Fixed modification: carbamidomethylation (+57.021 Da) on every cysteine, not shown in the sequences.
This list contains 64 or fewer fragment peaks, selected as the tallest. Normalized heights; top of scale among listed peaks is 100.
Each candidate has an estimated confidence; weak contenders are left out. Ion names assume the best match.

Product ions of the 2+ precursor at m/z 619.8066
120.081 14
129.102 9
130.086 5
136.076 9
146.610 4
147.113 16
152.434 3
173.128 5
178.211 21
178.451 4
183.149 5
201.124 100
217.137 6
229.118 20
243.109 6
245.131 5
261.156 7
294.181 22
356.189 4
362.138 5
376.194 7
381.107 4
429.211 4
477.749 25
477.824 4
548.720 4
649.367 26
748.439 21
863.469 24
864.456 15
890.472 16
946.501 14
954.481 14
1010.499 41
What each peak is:
imm(F) 120.081
y1-H2O 129.102
y1-NH3 130.086
y1 147.113
a2 201.124
b2 229.118
int NQ 243.109
y2 294.181
int M[+15.9949]DV 362.138
y5 649.367
y6 748.439
y7 863.469
y8-CH4SO 946.501
y8 1010.499
Best hit: DIM[+15.9949]DVNQIFK
Posterior probability: 0.99
Could also be: none in contention
Chemical formula: C54H87N13O18S
Calculated monoisotopic mass: 1237.6013 Da
Precursor mass error: -2.1 ppm
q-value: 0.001

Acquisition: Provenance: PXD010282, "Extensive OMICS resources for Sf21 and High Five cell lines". Species listed for the study: Spodoptera frugiperda and Trichoplusia ni. Experimental condition: strain: High Five; material: cells; extract: tryptic peptides, high pH reversed-phase prefractionated; method: MaxQuant Andromeda peak list, HCD FTMS. Cleavage enzyme: trypsin. The peak lists were processed by MaxQuant, which moves fragments of known charge to their 1+ m/z.